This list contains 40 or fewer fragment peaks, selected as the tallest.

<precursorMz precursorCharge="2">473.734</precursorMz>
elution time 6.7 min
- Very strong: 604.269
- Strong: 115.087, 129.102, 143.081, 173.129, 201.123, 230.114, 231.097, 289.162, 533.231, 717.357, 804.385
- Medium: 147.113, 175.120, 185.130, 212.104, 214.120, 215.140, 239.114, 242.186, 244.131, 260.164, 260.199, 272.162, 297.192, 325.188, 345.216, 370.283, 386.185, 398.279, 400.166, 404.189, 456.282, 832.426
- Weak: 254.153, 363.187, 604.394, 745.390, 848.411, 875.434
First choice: AASLAEDGGR
Estimated probability: 99%
Molecular formula: C37H63N13O16; Theoretical neutral mass: 945.4516 Da; Matched intensity: 63%; Cleavages seen: 7 of 9; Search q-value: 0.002; Measured neutral mass: 945.453 Da; Order not fixed by the main ion series: none
Matched peaks: 604.269: y6, 804.385: y8, 533.231: y5, 115.087: a2, 173.129: int SL-CO, 717.357: y7, 143.081: b2, 230.114: b3, 289.162: y3, 201.123: int SL, 404.189: y4, 325.188: b4-H2O, 212.104: b3-H2O, 175.120: y1, 185.130: int LA, 272.162: int ASL

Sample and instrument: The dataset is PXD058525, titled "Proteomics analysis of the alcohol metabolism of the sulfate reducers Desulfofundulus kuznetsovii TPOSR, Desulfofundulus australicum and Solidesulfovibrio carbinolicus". Recorded for this sample: organism: Desulfofundulus kuznetsovii; strain: TPOSR; material: cells; genotype: wild type; treatment: electron donor: lactate (control); dose: 20 mM; time: mid-exponential phase; setting: 55 °C. Protein digestion was performed with trypsin. Instrument: Orbitrap Exploris 480 (fragmentation by HCD).